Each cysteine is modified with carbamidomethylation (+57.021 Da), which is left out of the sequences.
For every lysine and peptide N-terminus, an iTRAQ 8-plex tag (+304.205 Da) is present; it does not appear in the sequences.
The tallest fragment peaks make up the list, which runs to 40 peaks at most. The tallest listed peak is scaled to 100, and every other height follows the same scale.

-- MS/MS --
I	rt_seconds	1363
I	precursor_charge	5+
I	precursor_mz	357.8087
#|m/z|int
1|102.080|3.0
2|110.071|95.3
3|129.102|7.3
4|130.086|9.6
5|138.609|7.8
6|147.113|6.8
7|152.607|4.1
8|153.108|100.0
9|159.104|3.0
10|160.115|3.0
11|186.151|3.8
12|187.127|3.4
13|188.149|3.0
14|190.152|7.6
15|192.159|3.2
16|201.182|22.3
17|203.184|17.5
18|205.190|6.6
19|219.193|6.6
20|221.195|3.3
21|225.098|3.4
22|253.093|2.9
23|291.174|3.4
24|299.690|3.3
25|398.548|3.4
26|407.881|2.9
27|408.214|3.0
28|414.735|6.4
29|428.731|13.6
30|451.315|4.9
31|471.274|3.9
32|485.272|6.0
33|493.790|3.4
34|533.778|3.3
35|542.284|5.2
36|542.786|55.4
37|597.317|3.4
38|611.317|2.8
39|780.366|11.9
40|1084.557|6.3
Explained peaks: 451.32: y1 +K | 299.69: b2++ +HR | 428.73: b4++ +EE | 485.27: b5++ +L | 1084.56: b6 +D | 542.79: b6++ | 611.32: b7++ +H | 407.88: b7+++ | 291.17: b2-NH3++ | 533.78: b6-H2O++ | 225.10: int DH-CO | 253.09: int DH | 110.07: H immonium | 408.21: b7+++ iso1
Sequence: HREELDHLK
Certainty: confident, 98%
Could also be: none in contention
Chemical formula: C64[13C]14H129N23[15N]2O22
Theoretical neutral mass: 1784.0154 Da
Error: -4.7 ppm
Matched intensity: 44%
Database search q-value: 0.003

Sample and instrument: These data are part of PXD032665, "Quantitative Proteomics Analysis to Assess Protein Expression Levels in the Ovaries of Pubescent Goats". Sampled organism(s): Capra hircus. Experimental condition: strain: Anhui white goat; material: ovary; itraq mix: prepubertal and pubertal ovaries. Peptides were generated by digestion with trypsin. What were the spectra measured on? Q Exactive HF.